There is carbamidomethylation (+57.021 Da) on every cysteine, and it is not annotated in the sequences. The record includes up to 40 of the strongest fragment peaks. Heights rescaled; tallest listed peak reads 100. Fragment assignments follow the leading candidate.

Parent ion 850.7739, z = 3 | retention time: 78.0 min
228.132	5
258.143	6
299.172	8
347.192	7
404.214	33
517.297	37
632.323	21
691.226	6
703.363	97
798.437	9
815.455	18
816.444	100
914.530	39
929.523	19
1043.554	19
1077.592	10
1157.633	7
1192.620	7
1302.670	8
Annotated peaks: {"y3 +AEK": 347.192, "y4 +G": 404.214, "y5 +L": 517.297, "y6 +D": 632.323, "y7 +A": 703.363, "y8 +I": 816.444, "y9 +L": 929.523, "b8": 815.455, "b9 +V": 914.530, "b10 +Y": 1077.592, "b11 +D": 1192.620, "y2-H2O": 258.143, "b6-H2O(2+)": 299.172, "b8-NH3": 798.437, "NL internal": 228.132}
Assignment: LKATNSSLVYDSNNNLIADLGAEK
Probability: 99%
PTMs: none
Formula: C109H180N30O40
Calculated mass: 2549.2973 Da
Precursor mass error: +1.0 ppm
Backbone bonds with an ion: 11 of 23
From protein: Penicillin-binding protein PBP1A (pbp1a, A0AAX1K0V0)
Protein positions: 77-100
Taxon: Streptococcus mutans
Order taken from the database: L1-L8, S12-N15, A22-K24

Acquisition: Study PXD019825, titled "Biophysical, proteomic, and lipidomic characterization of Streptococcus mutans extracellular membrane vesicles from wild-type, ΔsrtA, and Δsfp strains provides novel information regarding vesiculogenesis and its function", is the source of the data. Material from Streptococcus mutans serotype C was analysed. Sample conditions: material: cytoplasmic membrane; medium: Terleckyj defined medium; genotype: srtA deletion. Proteins were proteolysed with trypsin. MS instrument: Q Exactive HF.